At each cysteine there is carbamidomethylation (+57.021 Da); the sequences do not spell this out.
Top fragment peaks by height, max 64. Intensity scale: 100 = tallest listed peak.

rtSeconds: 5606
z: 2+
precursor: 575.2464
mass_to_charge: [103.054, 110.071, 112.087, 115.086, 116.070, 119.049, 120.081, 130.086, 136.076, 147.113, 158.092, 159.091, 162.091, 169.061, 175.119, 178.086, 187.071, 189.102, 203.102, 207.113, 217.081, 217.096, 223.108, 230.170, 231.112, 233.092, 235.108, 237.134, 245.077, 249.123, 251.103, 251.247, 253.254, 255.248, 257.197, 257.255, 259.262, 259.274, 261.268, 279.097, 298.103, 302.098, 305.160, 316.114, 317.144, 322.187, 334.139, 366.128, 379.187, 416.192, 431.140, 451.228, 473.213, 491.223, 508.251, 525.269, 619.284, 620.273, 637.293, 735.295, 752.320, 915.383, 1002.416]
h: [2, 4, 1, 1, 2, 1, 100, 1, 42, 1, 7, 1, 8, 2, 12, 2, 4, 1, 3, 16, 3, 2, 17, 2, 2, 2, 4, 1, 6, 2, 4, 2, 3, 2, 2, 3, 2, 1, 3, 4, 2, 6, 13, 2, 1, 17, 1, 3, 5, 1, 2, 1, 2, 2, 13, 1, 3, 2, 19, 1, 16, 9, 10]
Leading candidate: FSYDEGEFR (prob. 99%)
Modifications: none
Error: +0.7 ppm
Matched intensity: 84%
Peak assignments:
- y1, 175.119
- y2, 322.187
- y3, 451.228
- y4, 508.251
- y5, 637.293
- y6, 752.320
- y7, 915.383
- y8, 1002.416
- b2, 235.108
- y1-NH3, 158.092
- y2-NH3, 305.160
- y4-NH3, 491.223
- y5-H2O, 619.284
- y5-NH3, 620.273
- y6-NH3, 735.295
- b2-H2O, 217.096
- a2, 207.113
- internal EG-H2O, 169.061
- internal EG, 187.071
- internal DE-CO, 217.081
- internal SY-CO, 223.108
- internal SY-H2O, 233.092
- internal DE, 245.077
- internal SY, 251.103
- internal YD, 279.097
- internal EGE-H2O, 298.103
- internal DEG, 302.098
- internal EGE, 316.114
- internal GEF, 334.139
- internal SYD, 366.128
- internal DEGE, 431.140
- Imm-R-NH3, 112.087
- Imm-F, 120.081
- Imm-Y, 136.076

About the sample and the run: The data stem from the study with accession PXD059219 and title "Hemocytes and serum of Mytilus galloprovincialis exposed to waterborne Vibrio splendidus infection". The specimen is from Mytilus galloprovincialis. The sample: run type: fraction series; material: hemocytes; tmt mix: 5 control and 5 Vibrio splendidus infected pools; fraction: high pH fraction 1. Proteins were cut into peptides with trypsin. Data were collected on LTQ Orbitrap Elite.